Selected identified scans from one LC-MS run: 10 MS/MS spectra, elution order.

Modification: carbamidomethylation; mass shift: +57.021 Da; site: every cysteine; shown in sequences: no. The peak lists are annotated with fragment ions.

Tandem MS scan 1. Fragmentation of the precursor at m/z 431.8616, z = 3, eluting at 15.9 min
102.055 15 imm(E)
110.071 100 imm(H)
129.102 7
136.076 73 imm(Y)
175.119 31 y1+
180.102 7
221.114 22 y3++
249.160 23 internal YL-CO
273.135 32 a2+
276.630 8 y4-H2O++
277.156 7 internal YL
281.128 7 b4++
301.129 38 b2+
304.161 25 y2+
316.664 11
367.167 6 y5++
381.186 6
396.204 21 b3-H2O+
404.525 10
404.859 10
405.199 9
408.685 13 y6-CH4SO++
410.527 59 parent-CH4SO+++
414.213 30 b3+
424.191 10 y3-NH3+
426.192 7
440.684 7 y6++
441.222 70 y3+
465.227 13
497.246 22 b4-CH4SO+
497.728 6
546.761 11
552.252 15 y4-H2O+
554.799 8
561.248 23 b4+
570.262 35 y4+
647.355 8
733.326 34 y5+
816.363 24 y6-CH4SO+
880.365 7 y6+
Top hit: HYLM(+15.99)YEHER [99%]
Elemental formula: C57H80N16O17S; Error: +1.7 ppm; Share of listed intensity explained: 87%; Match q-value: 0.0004

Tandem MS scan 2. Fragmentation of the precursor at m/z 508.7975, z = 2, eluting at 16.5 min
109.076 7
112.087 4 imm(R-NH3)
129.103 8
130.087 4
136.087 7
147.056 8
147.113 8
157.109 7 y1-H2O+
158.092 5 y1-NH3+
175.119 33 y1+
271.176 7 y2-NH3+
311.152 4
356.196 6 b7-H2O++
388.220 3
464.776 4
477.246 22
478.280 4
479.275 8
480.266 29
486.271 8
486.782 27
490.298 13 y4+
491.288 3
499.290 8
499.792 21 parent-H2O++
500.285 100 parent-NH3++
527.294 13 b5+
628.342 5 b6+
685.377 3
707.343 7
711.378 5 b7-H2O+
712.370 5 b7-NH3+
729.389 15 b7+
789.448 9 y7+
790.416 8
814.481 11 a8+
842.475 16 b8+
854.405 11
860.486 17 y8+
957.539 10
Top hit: RAAVETTLR [98%]
Elemental formula: C42H77N15O14; Error: +3.0 ppm; Share of listed intensity explained: 59%; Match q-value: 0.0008

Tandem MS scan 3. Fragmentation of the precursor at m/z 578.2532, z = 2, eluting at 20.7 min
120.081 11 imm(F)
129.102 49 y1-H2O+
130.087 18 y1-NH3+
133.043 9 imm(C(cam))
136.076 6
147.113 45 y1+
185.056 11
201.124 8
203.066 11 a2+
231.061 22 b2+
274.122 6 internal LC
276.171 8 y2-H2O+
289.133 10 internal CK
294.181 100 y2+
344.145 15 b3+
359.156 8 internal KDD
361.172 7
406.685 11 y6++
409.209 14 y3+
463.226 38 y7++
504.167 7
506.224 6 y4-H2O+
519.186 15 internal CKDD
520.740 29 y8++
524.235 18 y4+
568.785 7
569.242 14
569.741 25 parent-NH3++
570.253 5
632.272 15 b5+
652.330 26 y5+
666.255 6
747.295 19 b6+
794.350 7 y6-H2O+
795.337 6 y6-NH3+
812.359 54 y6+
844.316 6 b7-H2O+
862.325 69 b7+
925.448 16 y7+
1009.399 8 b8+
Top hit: DDLCKDDFK [99%]
Elemental formula: C48H74N12O19S; Error: +0.4 ppm; Share of listed intensity explained: 91%; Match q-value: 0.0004

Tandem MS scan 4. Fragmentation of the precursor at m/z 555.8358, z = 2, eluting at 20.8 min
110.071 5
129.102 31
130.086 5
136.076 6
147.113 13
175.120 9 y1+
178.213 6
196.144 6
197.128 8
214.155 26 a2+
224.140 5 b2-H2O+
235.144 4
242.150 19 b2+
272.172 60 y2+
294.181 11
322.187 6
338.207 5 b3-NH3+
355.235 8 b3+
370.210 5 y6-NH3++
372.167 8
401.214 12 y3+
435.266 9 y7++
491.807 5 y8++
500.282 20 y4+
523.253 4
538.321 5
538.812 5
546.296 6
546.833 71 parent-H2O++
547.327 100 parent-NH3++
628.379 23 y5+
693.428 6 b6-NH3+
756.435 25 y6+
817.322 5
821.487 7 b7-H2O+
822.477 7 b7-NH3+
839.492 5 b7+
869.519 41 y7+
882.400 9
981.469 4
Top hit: QILQKVEPR [99%]
Elemental formula: C49H87N15O14; Error: +1.2 ppm; Share of listed intensity explained: 76%; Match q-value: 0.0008

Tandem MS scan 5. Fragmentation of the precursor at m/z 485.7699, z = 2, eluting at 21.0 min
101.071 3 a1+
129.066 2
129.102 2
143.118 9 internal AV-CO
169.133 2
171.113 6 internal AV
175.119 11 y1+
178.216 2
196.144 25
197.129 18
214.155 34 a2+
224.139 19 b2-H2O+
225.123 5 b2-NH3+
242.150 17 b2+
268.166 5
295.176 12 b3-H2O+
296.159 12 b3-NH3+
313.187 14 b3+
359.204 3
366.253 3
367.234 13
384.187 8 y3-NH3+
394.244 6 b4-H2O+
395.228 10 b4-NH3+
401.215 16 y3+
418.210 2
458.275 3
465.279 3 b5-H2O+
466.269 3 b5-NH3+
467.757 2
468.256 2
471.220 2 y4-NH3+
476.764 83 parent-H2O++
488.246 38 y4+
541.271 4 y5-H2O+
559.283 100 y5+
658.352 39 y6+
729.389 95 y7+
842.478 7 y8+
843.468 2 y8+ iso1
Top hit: QLAVASPER [99%]
Elemental formula: C41H71N13O14; Error: +0.9 ppm; Share of listed intensity explained: 87%; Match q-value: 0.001

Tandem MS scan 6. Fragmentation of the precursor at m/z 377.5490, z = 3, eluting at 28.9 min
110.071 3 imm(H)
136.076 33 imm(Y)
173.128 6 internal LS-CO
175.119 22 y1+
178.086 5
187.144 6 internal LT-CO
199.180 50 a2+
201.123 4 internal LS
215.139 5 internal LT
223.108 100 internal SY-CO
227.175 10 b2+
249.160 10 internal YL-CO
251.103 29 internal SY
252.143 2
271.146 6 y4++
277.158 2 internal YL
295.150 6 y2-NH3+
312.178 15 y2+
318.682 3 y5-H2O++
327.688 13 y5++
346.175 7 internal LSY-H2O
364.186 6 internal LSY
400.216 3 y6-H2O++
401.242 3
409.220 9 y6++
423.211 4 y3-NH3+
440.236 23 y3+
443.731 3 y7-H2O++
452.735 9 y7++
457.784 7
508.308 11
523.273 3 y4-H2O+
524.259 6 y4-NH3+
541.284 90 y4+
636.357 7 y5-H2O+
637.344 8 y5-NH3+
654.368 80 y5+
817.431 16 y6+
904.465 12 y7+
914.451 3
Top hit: LLSYLTQHR [99%]
Elemental formula: C51H83N15O14; Error: +0.7 ppm; Share of listed intensity explained: 95%; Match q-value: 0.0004

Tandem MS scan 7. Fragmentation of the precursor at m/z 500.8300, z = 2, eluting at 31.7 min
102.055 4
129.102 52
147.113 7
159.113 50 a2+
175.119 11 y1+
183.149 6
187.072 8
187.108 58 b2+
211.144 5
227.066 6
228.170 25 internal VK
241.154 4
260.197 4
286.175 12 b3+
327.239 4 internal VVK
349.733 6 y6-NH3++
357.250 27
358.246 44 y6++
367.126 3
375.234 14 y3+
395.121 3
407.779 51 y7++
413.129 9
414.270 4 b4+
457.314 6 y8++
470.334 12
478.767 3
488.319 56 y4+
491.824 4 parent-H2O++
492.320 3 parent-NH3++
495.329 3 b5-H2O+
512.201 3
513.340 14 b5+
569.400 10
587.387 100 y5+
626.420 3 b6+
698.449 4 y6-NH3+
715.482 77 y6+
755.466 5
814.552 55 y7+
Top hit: SVVKVLSLR [99%]
Elemental formula: C45H85N13O12; Error: +1.4 ppm; Share of listed intensity explained: 78%; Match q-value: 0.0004

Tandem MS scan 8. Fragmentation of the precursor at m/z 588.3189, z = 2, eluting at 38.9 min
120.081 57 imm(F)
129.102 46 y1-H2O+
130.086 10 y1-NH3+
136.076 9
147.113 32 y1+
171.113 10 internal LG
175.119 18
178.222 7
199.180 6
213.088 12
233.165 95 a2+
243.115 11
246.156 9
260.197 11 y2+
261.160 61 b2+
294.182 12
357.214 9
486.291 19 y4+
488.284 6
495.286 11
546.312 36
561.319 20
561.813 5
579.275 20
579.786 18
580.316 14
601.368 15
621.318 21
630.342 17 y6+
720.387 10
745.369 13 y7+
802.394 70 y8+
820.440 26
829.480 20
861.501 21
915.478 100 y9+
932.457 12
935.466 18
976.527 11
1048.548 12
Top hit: FLLGDGSPEIK [99%]
Elemental formula: C54H86N12O17; Error: -0.1 ppm; Share of listed intensity explained: 58%; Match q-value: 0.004

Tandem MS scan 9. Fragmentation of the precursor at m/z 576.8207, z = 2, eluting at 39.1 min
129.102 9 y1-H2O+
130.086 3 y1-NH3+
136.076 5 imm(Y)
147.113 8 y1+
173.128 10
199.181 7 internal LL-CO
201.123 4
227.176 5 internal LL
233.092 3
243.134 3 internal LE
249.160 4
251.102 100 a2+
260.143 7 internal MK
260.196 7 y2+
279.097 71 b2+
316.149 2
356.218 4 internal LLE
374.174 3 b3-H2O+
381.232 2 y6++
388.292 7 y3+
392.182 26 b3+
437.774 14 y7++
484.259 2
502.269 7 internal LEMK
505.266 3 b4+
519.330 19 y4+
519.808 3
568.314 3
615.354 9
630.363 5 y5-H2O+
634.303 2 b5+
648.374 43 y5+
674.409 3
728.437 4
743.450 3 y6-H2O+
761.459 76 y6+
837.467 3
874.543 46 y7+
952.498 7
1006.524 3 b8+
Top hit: DYLLEMKLK [98%]
Elemental formula: C53H89N11O15S; Error: +0.7 ppm; Share of listed intensity explained: 90%; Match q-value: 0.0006

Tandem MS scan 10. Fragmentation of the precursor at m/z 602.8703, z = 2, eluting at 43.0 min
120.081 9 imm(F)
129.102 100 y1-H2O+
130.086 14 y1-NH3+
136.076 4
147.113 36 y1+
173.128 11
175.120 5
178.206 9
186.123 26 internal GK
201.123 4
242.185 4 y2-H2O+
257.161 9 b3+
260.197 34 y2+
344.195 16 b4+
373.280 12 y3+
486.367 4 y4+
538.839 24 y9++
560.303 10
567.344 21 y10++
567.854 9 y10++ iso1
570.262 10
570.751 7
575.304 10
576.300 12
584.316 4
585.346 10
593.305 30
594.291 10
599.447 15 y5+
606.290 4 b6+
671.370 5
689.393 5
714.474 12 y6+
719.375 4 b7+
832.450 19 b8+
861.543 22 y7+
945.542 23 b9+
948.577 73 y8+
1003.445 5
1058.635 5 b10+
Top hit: AGKSFDLLILK [99%]
Elemental formula: C57H97N13O15; Error: +2.8 ppm; Share of listed intensity explained: 77%; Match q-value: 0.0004

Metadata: Experimental condition: run type: standard; material: synthetic tryptic peptide pool. Recorded with HCD fragmentation (instrument: Orbitrap Fusion ETD). The peptides are synthetic standards.